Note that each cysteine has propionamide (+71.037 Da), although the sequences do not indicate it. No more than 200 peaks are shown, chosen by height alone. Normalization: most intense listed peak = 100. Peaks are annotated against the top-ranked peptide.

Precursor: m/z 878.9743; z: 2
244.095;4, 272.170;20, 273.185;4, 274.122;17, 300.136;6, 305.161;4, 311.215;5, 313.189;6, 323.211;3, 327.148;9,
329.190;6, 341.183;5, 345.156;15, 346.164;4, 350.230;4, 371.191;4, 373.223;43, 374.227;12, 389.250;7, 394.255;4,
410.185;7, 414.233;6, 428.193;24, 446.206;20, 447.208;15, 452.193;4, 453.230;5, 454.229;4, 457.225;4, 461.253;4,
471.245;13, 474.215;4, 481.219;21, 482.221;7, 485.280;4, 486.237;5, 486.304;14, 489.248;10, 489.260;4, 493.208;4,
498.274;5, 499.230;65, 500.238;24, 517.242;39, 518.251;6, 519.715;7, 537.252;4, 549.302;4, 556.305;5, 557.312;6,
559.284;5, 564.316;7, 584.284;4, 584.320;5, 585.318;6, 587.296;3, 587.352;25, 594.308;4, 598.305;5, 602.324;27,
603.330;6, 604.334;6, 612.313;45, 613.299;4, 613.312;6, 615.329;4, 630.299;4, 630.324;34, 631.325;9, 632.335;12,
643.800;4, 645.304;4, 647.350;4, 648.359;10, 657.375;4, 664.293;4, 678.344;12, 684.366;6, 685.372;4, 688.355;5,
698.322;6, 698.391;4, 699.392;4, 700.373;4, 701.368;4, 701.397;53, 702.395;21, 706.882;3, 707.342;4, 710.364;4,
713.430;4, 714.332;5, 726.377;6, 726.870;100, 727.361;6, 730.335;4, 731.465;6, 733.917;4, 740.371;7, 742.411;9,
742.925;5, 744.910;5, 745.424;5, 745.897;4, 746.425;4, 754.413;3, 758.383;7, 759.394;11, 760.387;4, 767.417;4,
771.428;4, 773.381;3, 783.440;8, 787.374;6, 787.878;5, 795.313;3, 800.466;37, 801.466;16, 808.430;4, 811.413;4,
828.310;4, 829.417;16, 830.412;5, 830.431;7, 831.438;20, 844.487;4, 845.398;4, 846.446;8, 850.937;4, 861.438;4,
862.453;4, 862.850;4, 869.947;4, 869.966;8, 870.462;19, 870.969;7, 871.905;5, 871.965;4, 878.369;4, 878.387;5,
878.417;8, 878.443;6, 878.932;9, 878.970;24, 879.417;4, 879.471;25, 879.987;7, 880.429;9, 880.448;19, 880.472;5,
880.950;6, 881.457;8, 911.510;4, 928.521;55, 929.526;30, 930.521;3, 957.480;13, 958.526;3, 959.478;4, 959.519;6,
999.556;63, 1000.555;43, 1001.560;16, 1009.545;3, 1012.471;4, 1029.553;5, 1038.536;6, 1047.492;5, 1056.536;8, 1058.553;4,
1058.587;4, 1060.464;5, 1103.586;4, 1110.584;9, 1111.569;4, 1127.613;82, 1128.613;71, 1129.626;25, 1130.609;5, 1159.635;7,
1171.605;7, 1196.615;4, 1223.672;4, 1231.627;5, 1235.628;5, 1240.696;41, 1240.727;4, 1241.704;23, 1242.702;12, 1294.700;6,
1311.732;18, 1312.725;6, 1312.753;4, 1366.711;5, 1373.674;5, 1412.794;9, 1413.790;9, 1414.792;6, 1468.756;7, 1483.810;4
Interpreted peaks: 272.170 y2, 373.223 y3, 486.304 y4, 587.352 y5, 701.397 y6, 800.466 y7, 928.521 y8, 999.556 y9, 1127.613 y10, 564.316 y10++, 1240.696 y11, 1311.732 y12, 1412.794 y13, 1483.810 y14, 742.411 y14++, 274.122 b2, 345.156 b3, 446.206 b4, 517.242 b5, 630.324 b6, 758.383 b7, 829.417 b8, 957.480 b9, 1056.536 b10, 684.366 y6-NH3, 783.440 y7-NH3, 911.510 y8-NH3, 1110.584 y10-NH3, 1223.672 y11-NH3, 1294.700 y12-NH3, 698.391 y13-NH3++, 733.917 y14-NH3++, 327.148 b3-H2O, 428.193 b4-H2O, 499.230 b5-H2O, 612.313 b6-H2O, 740.371 b7-H2O, 811.413 b8-H2O, 1038.536 b10-H2O, 1366.711 b13-H2O, 1468.756 b14-NH3, 489.248 a5, 869.966 precursor-H2O++, 870.462 precursor-NH3++, 878.970 precursor++, 313.189 internal AIQ, 414.233 internal TAIQ, 374.227 y3 iso1, 500.238 b5-H2O iso1, 613.312 b6-H2O iso1, 631.325 b6 iso1, 685.372 y6-NH3 iso1, 702.395 y6 iso1, 801.466 y7 iso1, 870.969 precursor-NH3++ iso1, 879.471 precursor++ iso1, 929.526 y8 iso1, 930.521 y8 iso2, 1000.555 y9 iso1, 1001.560 y9 iso2, 1128.613 y10 iso1, 1129.626 y10 iso2, 1241.704 y11 iso1, 1242.702 y11 iso2, 1312.725 y12 iso1, 1413.790 y13 iso1, 1414.792 y13 iso2
Putative IDs:
  SWATAIQAQVNTLTPR [very high]
Elemental formula: C77H125N23O24; Error: +4.1 ppm; Matched intensity: 61%; Bond coverage: 13 of 15; Protein match: Alpha-1-syntrophin (SNTA1, Q13424); Location: 259-274; Taxon: Homo sapiens; Precursor neutral mass: 1755.934 Da; Residues whose order the peaks leave open: S1-W2, P15-R16

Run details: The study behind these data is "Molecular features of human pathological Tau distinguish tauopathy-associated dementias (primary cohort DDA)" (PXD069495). The material is from Homo sapiens. The proteins underwent trypsin digestion. Spectra from timsTOF Pro.